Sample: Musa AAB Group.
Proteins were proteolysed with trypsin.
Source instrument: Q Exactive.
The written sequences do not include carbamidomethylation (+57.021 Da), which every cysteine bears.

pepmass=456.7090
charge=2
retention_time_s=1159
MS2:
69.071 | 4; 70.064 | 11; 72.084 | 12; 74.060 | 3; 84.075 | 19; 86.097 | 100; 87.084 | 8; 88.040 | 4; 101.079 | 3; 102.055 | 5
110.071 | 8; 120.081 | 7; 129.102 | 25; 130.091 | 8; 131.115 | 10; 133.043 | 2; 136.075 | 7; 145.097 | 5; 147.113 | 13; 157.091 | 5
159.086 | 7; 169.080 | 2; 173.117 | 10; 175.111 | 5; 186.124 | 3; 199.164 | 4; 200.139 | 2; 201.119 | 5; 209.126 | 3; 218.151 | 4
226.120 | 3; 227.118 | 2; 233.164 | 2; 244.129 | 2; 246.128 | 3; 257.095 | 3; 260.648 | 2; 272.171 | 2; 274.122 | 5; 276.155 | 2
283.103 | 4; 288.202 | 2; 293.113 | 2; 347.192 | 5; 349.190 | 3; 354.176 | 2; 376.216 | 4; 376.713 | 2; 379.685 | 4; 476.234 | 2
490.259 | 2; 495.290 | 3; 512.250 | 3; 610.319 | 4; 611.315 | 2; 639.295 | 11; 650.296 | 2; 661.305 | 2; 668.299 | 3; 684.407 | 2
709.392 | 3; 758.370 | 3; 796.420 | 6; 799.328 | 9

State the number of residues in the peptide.
Number of residues: 7.

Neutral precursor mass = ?
Subtract 1.00728 from the m/z and multiply the result by 2: 911.403 Da.

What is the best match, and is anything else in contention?
ICYEAEK - firm, 99%

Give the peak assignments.
86.10 [immonium L/I], 102.06 [immonium E], 129.10 [y1-H2O], 133.04 [immonium C(cam)], 136.08 [immonium Y], 147.11 [y1], 246.13 [a2], 274.12 [b2], 276.16 [y2], 347.19 [y3], 476.23 [y4], 639.30 [y5], 799.33 [y6]

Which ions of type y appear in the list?
y1, y2, y3, y4, y5 and y6.

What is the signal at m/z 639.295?
m/z 639.295 represents y5, namely the last 5 residues (YEAEK), charge 1+.